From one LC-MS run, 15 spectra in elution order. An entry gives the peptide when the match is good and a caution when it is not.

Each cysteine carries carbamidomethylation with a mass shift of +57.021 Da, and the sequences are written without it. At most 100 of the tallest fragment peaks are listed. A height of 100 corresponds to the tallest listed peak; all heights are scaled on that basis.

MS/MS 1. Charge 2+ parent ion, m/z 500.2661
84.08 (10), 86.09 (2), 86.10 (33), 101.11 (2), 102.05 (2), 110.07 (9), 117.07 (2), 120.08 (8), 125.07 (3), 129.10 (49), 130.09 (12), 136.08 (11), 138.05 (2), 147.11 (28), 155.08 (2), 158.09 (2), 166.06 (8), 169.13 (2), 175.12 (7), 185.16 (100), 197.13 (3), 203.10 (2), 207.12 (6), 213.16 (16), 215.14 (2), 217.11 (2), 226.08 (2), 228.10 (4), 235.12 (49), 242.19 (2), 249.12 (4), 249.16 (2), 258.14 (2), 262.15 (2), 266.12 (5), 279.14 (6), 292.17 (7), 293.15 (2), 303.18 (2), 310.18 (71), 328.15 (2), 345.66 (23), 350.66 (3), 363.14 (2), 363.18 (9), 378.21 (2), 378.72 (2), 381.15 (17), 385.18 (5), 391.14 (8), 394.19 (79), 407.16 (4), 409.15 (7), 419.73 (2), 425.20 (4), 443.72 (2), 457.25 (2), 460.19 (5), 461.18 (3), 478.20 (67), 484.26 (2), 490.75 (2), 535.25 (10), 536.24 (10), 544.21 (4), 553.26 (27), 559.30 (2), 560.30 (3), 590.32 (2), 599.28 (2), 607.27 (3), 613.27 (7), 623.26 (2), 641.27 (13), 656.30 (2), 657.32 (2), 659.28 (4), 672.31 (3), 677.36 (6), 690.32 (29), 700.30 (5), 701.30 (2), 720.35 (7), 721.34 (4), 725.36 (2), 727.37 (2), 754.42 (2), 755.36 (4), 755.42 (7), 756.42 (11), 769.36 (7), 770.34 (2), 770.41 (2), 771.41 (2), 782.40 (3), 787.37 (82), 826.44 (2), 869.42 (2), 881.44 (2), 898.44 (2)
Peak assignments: {"a2": 185.16, "y6": 787.37, "y6^2+": 394.19, "y2": 310.18, "int PHQD": 478.20, "int PH": 235.12, "y1-H2O": 129.10, "Imm-L/I": 86.10, "y5": 690.32, "y1": 147.11, "y4": 553.26, "y5^2+": 345.66, "int HQD": 381.15, "b2": 213.16, "int PHQDY": 641.27, "y1-NH3": 130.09, "Imm-Y": 136.08, "y4-NH3": 536.24, "Imm-K-NH3": 84.08, "y4-H2O": 535.25, "int PHQ": 363.18, "Imm-H": 110.07, "y6-H2O": 769.36, "y2-H2O": 292.17, "int PH-CO": 207.12, "y6-H2O^2+": 385.18, "int HQ": 266.12, "y3": 425.20, "int QDY": 407.16, "int HQDY": 544.21, "int VP": 197.13, "y5-H2O": 672.31, "Imm-K": 101.11, "int VP-CO": 169.13, "y2-NH3": 293.15, "y7^2+": 443.72, "y7-NH3": 869.42, "y6-NH3": 770.34}
Interpretation: LVPHQDYK
ID confidence: high
Also possible: none close
Mods: none; Formula: C46H70N12O13; Precursor mass error: -0.9 ppm; Matched intensity: 80%; Bonds covered: 7 of 7; Observed mass: 998.518 Da

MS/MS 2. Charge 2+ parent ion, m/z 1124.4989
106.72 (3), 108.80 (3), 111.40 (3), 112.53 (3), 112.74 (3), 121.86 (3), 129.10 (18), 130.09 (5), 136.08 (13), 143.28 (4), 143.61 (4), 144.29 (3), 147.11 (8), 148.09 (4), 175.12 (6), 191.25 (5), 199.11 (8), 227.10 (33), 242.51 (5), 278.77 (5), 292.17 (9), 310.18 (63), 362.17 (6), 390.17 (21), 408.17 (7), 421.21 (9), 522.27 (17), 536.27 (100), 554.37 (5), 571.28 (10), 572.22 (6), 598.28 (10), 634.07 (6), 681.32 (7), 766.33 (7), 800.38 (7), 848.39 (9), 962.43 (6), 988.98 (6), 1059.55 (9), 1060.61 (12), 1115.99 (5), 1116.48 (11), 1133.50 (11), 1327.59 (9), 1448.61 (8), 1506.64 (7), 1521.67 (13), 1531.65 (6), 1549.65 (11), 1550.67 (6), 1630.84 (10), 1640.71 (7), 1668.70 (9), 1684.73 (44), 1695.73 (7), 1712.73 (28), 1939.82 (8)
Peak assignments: {"y4": 536.27, "y2": 310.18, "a15": 1684.73, "int PE": 227.10, "b15": 1712.73, "int YPE": 390.17, "y1-H2O": 129.10, "Imm-Y": 136.08, "b10": 1133.50, "prec-NH3^2+ 13C": 1116.48, "b5": 571.28, "y3-H2O": 421.21, "b7": 848.39, "y2-H2O": 292.17, "int PE-CO": 199.11, "b13": 1448.61, "y1": 147.11, "y5-H2O": 681.32, "b14-H2O^2+": 766.33, "y6": 800.38, "b8": 962.43, "b14-H2O": 1531.65, "int TYP": 362.17, "prec-NH3^2+": 1115.99, "y1-NH3": 130.09}
Interpretation: IEDGRYNNGNNSNTYPEYK
ID confidence: high
Also possible: none close
Mods: none; Formula: C95H138N28O36; Precursor mass error: +0.2 ppm; Matched intensity: 68%; Bonds covered: 8 of 18; Observed mass: 2246.983 Da

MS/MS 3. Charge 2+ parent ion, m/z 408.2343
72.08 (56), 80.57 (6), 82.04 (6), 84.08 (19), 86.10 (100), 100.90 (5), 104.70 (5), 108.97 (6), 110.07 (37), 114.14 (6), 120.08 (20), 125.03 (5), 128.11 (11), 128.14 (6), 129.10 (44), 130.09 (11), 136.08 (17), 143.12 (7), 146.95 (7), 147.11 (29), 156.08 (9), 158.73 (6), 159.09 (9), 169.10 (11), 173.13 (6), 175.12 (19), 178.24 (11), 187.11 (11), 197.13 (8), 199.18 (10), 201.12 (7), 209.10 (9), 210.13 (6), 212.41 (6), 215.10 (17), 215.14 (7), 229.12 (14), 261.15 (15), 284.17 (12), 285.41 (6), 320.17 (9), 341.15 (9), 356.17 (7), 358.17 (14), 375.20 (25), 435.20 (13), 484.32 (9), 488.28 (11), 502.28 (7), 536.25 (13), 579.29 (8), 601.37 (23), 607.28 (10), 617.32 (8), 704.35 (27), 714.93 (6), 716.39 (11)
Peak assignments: {"Imm-L/I": 86.10, "Imm-V": 72.08, "y1-H2O": 129.10, "y1": 147.11, "y3": 375.20, "y5": 601.37, "Imm-K-NH3": 84.08, "b2": 215.10, "y2": 261.15, "y3-NH3": 358.17, "a2": 187.11, "y1-NH3": 130.09, "y4": 488.28, "y6": 716.39}
Interpretation: VDLINNK
ID confidence: high
Also possible: none close
Mods: none; Formula: C35H62N10O12; Precursor mass error: -1.0 ppm; Matched intensity: 47%; Bonds covered: 6 of 6; Observed mass: 814.454 Da
Apparently also in the isolation window: RYDTALFAHK (3+, m/z 407.88): y2 284.17, b2 320.17, b3 435.20, y4 502.28, b4 536.25, b5 607.28

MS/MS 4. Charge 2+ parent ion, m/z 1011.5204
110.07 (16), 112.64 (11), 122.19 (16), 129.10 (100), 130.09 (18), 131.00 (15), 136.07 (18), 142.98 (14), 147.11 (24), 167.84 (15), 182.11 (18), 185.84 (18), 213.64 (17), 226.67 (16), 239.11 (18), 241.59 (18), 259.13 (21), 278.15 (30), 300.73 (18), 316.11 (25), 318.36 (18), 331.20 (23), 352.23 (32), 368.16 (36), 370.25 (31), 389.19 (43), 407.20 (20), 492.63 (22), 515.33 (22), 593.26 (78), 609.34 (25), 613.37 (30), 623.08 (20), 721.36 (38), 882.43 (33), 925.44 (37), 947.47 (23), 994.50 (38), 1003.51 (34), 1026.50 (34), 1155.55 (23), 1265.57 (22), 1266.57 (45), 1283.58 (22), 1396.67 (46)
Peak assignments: {"y1-H2O": 129.10, "y5": 593.26, "y12": 1396.67, "y11-NH3": 1266.57, "y3-H2O": 389.19, "y6": 721.36, "y8": 925.44, "y9": 1026.50, "y15-NH3^2+": 882.43, "b3-H2O": 352.23, "b3": 370.25, "y2": 278.15, "b5-NH3": 609.34, "int GEE": 316.11, "y1": 147.11, "y10": 1155.55, "y16^2+": 947.47, "y11": 1283.58, "y11-H2O": 1265.57, "y3": 407.20, "y1-NH3": 130.09}
Interpretation: KLQQQLQETGFKGEEMK
ID confidence: high
Also possible: none close
Mods: none; Formula: C87H144N24O29S; Precursor mass error: +0.5 ppm; Matched intensity: 60%; Bonds covered: 12 of 16; Observed mass: 2021.026 Da

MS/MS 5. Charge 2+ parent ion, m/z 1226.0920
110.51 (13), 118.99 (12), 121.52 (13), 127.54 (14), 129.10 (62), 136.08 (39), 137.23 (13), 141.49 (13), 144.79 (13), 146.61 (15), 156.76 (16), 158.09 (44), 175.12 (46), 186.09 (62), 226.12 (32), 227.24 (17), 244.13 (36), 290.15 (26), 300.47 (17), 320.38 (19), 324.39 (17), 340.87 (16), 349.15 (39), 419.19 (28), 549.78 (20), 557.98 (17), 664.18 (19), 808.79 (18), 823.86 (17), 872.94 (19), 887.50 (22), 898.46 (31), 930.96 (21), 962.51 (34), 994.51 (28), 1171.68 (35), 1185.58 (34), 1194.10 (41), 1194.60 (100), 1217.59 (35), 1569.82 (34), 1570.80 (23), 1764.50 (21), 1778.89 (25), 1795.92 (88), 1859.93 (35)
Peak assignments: {"prec-CH4SO^2+ 13C": 1194.60, "y16-CH4SO": 1795.92, "b2": 186.09, "y1": 175.12, "a2": 158.09, "prec-CH4SO^2+": 1194.10, "b3": 349.15, "Imm-Y": 136.08, "prec-NH3^2+": 1217.59, "y16": 1859.93, "y10": 1171.68, "y17-CH4SO^2+": 962.51, "y14-CH4SO": 1569.82, "y17^2+": 994.51, "y3": 419.19, "y2": 290.15, "y7": 887.50, "y15-H2O^2+": 872.94}
Interpretation: NAYDKPEM(+15.99)GEEGVKNLLKEDR
ID confidence: fairly high
Also possible: none close
Mods: oxidation on M8; Formula: C103H167N29O38S; Precursor mass error: -2.2 ppm; Matched intensity: 56%; Bonds covered: 9 of 20; Observed mass: 2450.169 Da

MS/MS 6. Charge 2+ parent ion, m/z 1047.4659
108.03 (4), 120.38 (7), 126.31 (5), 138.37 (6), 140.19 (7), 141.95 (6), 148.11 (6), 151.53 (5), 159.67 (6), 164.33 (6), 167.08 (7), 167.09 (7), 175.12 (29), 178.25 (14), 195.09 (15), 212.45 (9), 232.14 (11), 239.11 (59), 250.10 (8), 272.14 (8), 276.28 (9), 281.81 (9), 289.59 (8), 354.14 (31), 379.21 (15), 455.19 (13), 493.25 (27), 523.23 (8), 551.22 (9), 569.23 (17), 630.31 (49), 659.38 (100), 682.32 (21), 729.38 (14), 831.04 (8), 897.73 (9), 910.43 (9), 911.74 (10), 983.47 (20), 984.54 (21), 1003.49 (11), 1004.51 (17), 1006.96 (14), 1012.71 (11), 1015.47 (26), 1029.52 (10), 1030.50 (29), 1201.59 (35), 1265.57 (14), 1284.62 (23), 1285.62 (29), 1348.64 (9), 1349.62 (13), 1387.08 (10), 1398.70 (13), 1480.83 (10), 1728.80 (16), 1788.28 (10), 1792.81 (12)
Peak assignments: {"b2": 239.11, "y5": 630.31, "y11-CH4SO": 1201.59, "b3": 354.14, "y1": 175.12, "y4": 493.25, "prec-CH4SO^2+": 1015.47, "b6": 682.32, "y8": 1004.51, "b5": 569.23, "y3": 379.21, "y6": 729.38, "b4": 455.19, "y2": 232.14, "b5-H2O": 551.22}
Interpretation: THDTNLM(+15.99)GGM(+15.99)QFVHNFGR
ID confidence: high
Also possible: none close
Mods: oxidation on M7 and oxidation on M10; Formula: C88H132N28O28S2; Precursor mass error: -1.7 ppm; Matched intensity: 40%; Bonds covered: 12 of 17; Observed mass: 2092.917 Da

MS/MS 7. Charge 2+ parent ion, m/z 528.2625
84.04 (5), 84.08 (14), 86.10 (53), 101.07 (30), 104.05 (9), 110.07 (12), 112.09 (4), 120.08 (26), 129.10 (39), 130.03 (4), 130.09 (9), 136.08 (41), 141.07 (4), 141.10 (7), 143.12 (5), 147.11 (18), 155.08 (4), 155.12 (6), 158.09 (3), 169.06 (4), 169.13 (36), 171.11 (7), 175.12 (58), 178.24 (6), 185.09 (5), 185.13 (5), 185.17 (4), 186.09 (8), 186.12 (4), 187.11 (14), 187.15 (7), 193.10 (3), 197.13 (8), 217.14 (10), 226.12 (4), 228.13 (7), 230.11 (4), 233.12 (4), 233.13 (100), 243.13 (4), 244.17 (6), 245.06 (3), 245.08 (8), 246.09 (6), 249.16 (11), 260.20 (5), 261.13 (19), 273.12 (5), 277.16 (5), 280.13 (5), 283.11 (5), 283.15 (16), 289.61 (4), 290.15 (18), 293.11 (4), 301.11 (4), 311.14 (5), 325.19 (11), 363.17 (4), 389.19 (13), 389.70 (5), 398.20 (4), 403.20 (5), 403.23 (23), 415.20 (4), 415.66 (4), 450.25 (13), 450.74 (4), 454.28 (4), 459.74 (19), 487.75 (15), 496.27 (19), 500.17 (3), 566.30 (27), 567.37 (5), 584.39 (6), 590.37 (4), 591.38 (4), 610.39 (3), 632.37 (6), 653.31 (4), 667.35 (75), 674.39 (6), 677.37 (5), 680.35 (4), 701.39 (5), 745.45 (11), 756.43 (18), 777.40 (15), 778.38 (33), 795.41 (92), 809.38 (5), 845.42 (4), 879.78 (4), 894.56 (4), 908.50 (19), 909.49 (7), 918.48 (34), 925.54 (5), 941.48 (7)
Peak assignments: {"a2": 233.13, "y6": 795.41, "y5": 667.35, "y1": 175.12, "Imm-L/I": 86.10, "Imm-Y": 136.08, "y6-NH3": 778.38, "Imm-Q": 101.07, "y4": 566.30, "y3": 403.23, "b2": 261.13, "y7": 908.50, "prec-CH4SO^2+": 496.27, "y2": 290.15, "y6-H2O": 777.40, "b3": 389.19, "b3-CH4SO": 325.19, "int YI-CO": 249.16, "Imm-M": 104.05, "b2-CH4SO": 197.13, "int YI": 277.16, "Imm-Q-NH3": 84.04, "y2-NH3": 273.12, "Imm-R-NH3": 112.09, "b5": 653.31, "int QT": 230.11, "y1-NH3": 158.09}
Interpretation: M(+15.99)LQTYIDR
ID confidence: high
Also possible: none close
Mods: oxidation on M1; Formula: C45H74N12O15S; Precursor mass error: -1.2 ppm; Matched intensity: 55%; Bonds covered: 7 of 7; Observed mass: 1054.510 Da

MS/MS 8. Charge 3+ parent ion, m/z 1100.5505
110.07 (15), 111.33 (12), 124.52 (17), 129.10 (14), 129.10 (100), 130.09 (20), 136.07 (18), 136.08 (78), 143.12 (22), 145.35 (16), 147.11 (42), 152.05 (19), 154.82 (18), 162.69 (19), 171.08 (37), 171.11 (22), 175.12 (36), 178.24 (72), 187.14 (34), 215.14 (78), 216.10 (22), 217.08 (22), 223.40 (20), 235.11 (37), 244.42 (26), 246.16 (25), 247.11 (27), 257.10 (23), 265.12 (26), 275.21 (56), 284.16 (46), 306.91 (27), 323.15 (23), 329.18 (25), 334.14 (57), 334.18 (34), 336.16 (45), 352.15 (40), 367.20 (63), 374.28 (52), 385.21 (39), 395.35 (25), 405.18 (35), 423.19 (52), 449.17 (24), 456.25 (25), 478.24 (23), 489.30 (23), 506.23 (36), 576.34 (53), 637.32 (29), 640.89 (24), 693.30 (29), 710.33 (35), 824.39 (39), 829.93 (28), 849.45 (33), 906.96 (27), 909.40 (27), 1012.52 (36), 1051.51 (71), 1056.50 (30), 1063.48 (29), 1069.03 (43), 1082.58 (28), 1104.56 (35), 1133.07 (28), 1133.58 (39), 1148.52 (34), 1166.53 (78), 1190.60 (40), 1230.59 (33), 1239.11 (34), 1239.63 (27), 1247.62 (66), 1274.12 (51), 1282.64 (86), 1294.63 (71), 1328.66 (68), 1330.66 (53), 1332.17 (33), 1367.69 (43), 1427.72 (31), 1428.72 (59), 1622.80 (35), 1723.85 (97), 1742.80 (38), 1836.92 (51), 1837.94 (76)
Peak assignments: {"y1-H2O": 129.10, "y15": 1723.85, "y24^2+": 1282.64, "Imm-Y": 136.08, "b2": 215.14, "y10": 1166.53, "y11": 1294.63, "y9": 1051.51, "b24^2+": 1247.62, "int STY-H2O": 334.14, "y2": 275.21, "y5": 576.34, "y3": 374.28, "int STYA": 423.19, "y24-NH3^2+": 1274.12, "b3-H2O": 284.16, "int TYA": 336.16, "y26^2+": 1367.69, "y1": 147.11, "int STY": 352.15, "b4-H2O": 385.21, "y14": 1622.80, "y20^2+": 1104.56, "y10-H2O": 1148.52, "b24-NH3^2+": 1239.11, "a2": 187.14, "int YAV": 334.18, "y25^2+": 1332.17, "b6": 637.32, "y21^2+": 1133.07, "int TNL": 329.18, "int MTES": 449.17, "y4": 489.30, "y1-NH3": 130.09}
Interpretation: LTSTYAVANNGGNTVITTNLKDNMTESDVKK
ID confidence: high
Also possible: none close
Mods: none; Formula: C138H231N39O52S; Precursor mass error: -1.6 ppm; Matched intensity: 49%; Bonds covered: 17 of 30; Observed mass: 3298.630 Da

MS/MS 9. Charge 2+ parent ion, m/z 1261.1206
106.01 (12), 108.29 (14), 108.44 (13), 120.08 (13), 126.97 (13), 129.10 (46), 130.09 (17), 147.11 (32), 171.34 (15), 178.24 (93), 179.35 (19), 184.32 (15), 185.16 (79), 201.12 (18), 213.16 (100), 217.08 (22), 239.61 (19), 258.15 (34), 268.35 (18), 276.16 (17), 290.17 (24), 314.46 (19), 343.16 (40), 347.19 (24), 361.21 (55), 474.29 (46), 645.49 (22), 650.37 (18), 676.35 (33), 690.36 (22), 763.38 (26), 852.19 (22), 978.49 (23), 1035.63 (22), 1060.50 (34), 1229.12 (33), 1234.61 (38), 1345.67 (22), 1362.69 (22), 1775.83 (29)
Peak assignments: {"b2": 213.16, "a2": 185.16, "y1-H2O": 129.10, "int VGAD": 343.16, "b10": 1060.50, "y2-H2O": 258.15, "y6": 676.35, "prec-CH4SO^2+": 1229.12, "y1": 147.11, "y7": 763.38, "y3": 347.19, "y2": 276.16, "y1-NH3": 130.09}
Interpretation: VIVGADKM(+15.99)DDIQSEQLSSEIAEK
ID confidence: fairly high
Also possible: none close
Mods: oxidation on M8; Formula: C105H177N27O42S; Precursor mass error: +0.1 ppm; Matched intensity: 44%; Bonds covered: 7 of 22; Observed mass: 2520.227 Da

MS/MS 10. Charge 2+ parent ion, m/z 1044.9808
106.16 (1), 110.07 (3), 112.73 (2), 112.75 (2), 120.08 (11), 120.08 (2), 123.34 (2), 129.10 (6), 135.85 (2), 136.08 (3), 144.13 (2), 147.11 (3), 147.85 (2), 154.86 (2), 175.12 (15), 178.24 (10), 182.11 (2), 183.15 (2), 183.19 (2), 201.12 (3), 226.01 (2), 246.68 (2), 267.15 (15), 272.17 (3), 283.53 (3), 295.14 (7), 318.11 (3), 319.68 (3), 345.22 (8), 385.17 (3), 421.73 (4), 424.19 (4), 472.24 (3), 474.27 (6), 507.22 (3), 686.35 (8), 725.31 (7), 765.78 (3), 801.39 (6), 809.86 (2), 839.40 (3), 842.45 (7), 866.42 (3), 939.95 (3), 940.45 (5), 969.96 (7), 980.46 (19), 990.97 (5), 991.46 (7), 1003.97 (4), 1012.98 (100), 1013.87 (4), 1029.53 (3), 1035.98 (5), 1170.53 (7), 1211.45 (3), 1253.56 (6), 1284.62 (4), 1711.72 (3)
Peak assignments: {"prec-CH4SO^2+": 1012.98, "y1": 175.12, "a2": 267.15, "Imm-F": 120.08, "y3": 345.22, "y7-CH4SO": 842.45, "b2": 295.14, "b6": 725.31, "y4": 474.27, "b3": 424.19, "b4-H2O": 507.22}
Interpretation: FFETEALTEDEM(+15.99)REGIR
ID confidence: fairly high
Also possible: none close
Mods: oxidation on M12; Formula: C89H137N23O33S; Precursor mass error: +0.0 ppm; Matched intensity: 49%; Bonds covered: 6 of 16; Observed mass: 2087.947 Da

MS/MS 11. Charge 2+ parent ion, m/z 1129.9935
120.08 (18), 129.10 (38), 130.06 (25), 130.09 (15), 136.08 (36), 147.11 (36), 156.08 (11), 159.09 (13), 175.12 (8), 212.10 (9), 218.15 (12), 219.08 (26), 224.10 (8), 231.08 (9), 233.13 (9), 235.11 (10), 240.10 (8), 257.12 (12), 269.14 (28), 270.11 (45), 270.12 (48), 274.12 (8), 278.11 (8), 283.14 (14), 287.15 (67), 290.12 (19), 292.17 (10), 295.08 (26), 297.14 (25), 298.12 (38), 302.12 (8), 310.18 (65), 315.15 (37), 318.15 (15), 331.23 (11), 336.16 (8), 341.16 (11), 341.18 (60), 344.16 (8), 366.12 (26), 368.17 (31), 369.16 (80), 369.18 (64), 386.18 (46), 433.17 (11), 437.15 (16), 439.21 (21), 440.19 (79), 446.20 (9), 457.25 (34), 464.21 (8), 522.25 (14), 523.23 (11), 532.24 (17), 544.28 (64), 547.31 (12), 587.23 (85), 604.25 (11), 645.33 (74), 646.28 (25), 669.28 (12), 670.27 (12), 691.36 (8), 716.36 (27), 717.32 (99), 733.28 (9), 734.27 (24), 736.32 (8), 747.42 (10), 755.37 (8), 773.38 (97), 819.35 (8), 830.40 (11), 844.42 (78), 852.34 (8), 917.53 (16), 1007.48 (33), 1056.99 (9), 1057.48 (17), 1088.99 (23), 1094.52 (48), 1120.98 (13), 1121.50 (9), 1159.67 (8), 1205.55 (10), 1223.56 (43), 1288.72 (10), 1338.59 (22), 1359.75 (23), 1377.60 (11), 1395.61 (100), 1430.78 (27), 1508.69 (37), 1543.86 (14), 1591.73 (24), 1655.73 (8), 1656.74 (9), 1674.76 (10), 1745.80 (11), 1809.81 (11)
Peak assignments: {"y13": 1395.61, "y7": 773.38, "b5-NH3": 587.23, "b3-NH3": 369.16, "b4-NH3": 440.19, "y8": 844.42, "y5": 645.33, "a2": 287.15, "y2": 310.18, "y4": 544.28, "y10": 1094.52, "b3": 386.18, "y11": 1223.56, "y1-H2O": 129.10, "b2-NH3": 298.12, "b2": 315.15, "y14": 1508.69, "y1": 147.11, "Imm-Y": 136.08, "y3": 457.25, "y9": 1007.48, "b3-H2O": 368.17, "y6": 716.36, "int M(+15.99)M(+15.99)": 295.08, "int AM(+15.99)": 219.08, "int AM(+15.99)M(+15.99)": 366.12, "b2-H2O": 297.14, "b6-NH3": 734.27, "y15-CH4SO": 1591.73, "y12": 1338.59, "b4-H2O": 439.21, "int AAM(+15.99)": 290.12, "Imm-F": 120.08, "int AAM(+15.99)M(+15.99)": 437.15, "y1-NH3": 130.09, "int TSF-H2O": 318.15, "Imm-W": 159.09, "prec-H2O^2+": 1120.98, "y17-CH4SO": 1809.81, "y13-H2O": 1377.60, "b5": 604.25, "int M(+15.99)LGD": 433.17, "y11-H2O": 1205.55, "int YA": 235.11, "y2-H2O": 292.17, "y15 13C": 1656.74, "b6-H2O": 733.28, "int TSF": 336.16, "y7-H2O": 755.37, "y15": 1655.73}
Interpretation: QWAAM(+15.99)M(+15.99)LGDESYAGATSFYK
ID confidence: high
Also possible: none close
Mods: oxidation on M5 and oxidation on M6; Formula: C100H143N23O33S2; Precursor mass error: +2.8 ppm; Matched intensity: 66%; Bonds covered: 17 of 19; Observed mass: 2257.972 Da

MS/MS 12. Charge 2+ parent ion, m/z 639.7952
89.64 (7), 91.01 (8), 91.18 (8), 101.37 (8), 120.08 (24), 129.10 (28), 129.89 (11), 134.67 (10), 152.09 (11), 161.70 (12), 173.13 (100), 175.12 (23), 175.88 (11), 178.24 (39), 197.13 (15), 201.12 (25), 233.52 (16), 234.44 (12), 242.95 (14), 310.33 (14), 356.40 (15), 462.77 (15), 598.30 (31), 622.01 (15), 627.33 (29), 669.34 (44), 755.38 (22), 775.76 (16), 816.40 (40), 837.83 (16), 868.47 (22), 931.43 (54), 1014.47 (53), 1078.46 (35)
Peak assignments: {"a2": 173.13, "y7": 931.43, "y8-CH4SO": 1014.47, "y5": 669.34, "y6": 816.40, "y8": 1078.46, "y4": 598.30, "b2": 201.12, "Imm-F": 120.08, "y1": 175.12}
Interpretation: TVM(+15.99)DFAFFER
ID confidence: high
Also possible: none close
Mods: oxidation on M3; Formula: C59H83N13O17S; Precursor mass error: +0.6 ppm; Matched intensity: 53%; Bonds covered: 6 of 9; Observed mass: 1277.576 Da

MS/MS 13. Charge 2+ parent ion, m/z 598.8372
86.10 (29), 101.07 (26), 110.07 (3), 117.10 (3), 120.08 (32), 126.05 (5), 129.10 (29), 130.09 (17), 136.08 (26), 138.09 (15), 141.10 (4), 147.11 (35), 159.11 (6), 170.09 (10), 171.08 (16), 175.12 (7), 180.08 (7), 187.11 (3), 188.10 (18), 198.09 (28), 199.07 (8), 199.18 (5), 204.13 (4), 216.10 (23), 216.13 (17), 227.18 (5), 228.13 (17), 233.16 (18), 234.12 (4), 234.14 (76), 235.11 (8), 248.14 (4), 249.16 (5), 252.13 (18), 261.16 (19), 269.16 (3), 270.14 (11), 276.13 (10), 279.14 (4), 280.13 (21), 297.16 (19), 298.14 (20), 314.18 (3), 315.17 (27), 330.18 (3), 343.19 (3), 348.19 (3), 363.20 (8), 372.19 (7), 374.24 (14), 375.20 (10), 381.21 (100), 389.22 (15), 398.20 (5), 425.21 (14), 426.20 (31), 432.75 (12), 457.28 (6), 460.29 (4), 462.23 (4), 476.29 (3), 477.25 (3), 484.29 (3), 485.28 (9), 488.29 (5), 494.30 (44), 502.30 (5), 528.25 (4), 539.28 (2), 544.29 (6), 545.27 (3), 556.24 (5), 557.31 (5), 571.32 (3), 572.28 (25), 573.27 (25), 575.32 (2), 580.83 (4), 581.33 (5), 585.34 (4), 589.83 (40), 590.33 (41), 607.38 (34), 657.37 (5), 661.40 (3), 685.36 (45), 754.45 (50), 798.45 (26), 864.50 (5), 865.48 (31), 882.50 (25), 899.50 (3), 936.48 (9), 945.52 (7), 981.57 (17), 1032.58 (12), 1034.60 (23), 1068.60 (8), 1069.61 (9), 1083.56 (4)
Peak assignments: {"y3": 381.21, "y2": 234.14, "y6": 754.45, "b6-H2O": 685.36, "y4": 494.30, "prec-H2O^2+ 13C": 590.33, "prec-H2O^2+": 589.83, "y1": 147.11, "y5": 607.38, "Imm-F": 120.08, "b4-NH3": 426.20, "y7-NH3": 865.48, "y1-H2O": 129.10, "Imm-L/I": 86.10, "b2-H2O": 198.09, "b3": 315.17, "b7-H2O": 798.45, "a1": 101.07, "b5-H2O": 572.28, "b5-NH3": 573.27, "y7": 882.50, "b2": 216.10, "b3-NH3": 298.14, "b3-H2O": 297.16, "int FL": 261.16, "int FL-CO": 233.16, "a2": 188.10, "y2-H2O": 216.13, "y8": 981.57, "y1-NH3": 130.09, "int VQ": 228.13, "int QFL": 389.22, "int FLI": 374.24, "b4-H2O": 425.21, "y7-H2O^2+": 432.75, "int VQF": 375.20, "int QF": 276.13, "y9 13C": 1069.61, "b2-NH3": 199.07, "y3-H2O": 363.20, "int FS": 235.11, "y9": 1068.60, "b8-H2O": 945.52, "int SV-CO": 159.11, "int VQFL": 488.29, "int QFLI": 502.30, "y7-H2O": 864.50, "int LI-CO": 199.18, "int LI": 227.18, "int SVQF": 462.23, "int QF-CO": 248.14, "int SV": 187.11, "int IFS-H2O": 330.18, "y4-H2O": 476.29, "int IFS": 348.19}
Interpretation: QSVQFLIFSK
ID confidence: high
Also possible: none close
Mods: none; Formula: C57H89N13O15; Precursor mass error: -0.2 ppm; Matched intensity: 79%; Bonds covered: 9 of 9; Observed mass: 1195.660 Da

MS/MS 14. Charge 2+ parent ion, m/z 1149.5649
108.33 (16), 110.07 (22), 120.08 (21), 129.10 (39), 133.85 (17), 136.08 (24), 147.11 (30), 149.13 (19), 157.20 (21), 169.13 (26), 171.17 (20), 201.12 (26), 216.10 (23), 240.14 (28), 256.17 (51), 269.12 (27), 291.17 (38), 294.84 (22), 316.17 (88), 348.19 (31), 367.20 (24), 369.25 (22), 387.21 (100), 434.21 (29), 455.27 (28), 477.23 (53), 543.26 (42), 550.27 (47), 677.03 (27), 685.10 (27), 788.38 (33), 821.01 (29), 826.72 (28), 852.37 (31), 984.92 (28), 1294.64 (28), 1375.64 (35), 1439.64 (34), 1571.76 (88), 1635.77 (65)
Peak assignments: {"b4": 387.21, "b3": 316.17, "y15-CH4SO": 1571.76, "y15": 1635.77, "y5": 477.23, "int ALA": 256.17, "int PVSMQ": 543.26, "y1-H2O": 129.10, "y3": 291.17, "y13": 1439.64, "y8-CH4SO": 788.38, "y8": 852.37, "int ALY": 348.19, "y1": 147.11, "Imm-Y": 136.08, "int ALAL": 369.25}
Interpretation: MALALYPVSMQQIM(+15.99)DIADSGK
ID confidence: medium
Also possible: none close
Observed mass: 2297.115 Da

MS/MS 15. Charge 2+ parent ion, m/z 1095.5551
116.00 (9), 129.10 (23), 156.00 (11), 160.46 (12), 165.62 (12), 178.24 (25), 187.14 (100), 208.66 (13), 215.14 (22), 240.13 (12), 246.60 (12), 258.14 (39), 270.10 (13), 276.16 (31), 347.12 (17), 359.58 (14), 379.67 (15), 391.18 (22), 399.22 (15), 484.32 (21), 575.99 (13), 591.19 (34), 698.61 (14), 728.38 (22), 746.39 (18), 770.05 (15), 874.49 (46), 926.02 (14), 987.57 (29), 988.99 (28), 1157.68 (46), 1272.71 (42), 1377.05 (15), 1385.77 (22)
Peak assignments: {"a2": 187.14, "y7": 874.49, "y10": 1157.68, "y11": 1272.71, "y2-H2O": 258.14, "y2": 276.16, "y8": 987.57, "y1-H2O": 129.10, "b2": 215.14, "y3": 391.18, "y6-H2O": 728.38, "int LIKE": 484.32, "y6": 746.39, "int SGSD": 347.12, "int IDGL": 399.22}
Interpretation: TISGSDEDIDGLIKELLDEK
ID confidence: fairly high
Also possible: none close
Mods: none; Formula: C93H156N22O38; Precursor mass error: +0.3 ppm; Matched intensity: 62%; Bonds covered: 8 of 19; Observed mass: 2189.096 Da

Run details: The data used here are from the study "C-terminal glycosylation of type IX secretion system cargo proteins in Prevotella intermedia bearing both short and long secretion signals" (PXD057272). The sample derives from Prevotella intermedia ATCC 25611 = DSM 20706. The study characterises C-terminal glycosylation and signal cleavage of type IX secretion system cargo proteins in Prevotella intermedia, which carry short or long C-terminal signal domains. Membrane and outer membrane vesicle fractions were partially deglycosylated, separated by SDS-PAGE into gel segments and analysed by LC-MS/MS; culture fluid proteins below 10 kDa were analysed to locate cleavage sites. Digestion of the proteins employed trypsin. Data acquired on Orbitrap Fusion Lumos.